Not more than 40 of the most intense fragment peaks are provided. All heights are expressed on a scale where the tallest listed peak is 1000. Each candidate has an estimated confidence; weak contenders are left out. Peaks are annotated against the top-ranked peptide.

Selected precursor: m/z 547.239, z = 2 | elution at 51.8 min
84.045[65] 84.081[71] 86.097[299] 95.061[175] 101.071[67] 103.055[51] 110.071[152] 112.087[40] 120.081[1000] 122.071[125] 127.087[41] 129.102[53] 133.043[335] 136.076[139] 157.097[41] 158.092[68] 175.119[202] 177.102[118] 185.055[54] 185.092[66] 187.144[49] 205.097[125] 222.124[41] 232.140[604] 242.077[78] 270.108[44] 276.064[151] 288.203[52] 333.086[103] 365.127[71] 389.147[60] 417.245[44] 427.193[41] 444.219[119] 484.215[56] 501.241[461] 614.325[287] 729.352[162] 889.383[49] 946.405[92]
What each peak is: y_1 (175.119), y_2 (232.140), y_4 (444.219), y_5 (501.241), y_6 (614.325), y_7 (729.352), y_8 (889.383), y_9 (946.405), b_2 (205.097), b_3 (365.127), y_1-17 (158.092), y_4-17 (427.193), y_5-17 (484.215), a_2 (177.102), internal-GPD (270.108), internal-C(cam)D (276.064), internal-GC(cam)D (333.086), internal-C(cam)DL (389.147), immonium L/I (86.097), immonium R-17 (112.087), immonium F (120.081), immonium C(cam) (133.043)
Possible peptides:
* FGC(cam)DLGPDGR	99%
Formula: C45H68N14O16S; Cleavages seen: 8 of 9; Precursor neutral mass: 1092.463 Da; Stretches of unproven order: P7-D8

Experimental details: The biological material was derived from Homo sapiens. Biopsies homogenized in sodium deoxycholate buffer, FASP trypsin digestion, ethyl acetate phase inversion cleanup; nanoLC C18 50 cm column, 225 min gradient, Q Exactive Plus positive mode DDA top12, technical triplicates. Recorded for this sample: material: colon mucosa biopsy (sigmoid); clinical group: ulcerative colitis (non-inflamed tissue); method: nanoLC C18, Q Exactive Plus, positive DDA, label-free. Ions fragmented via HCD.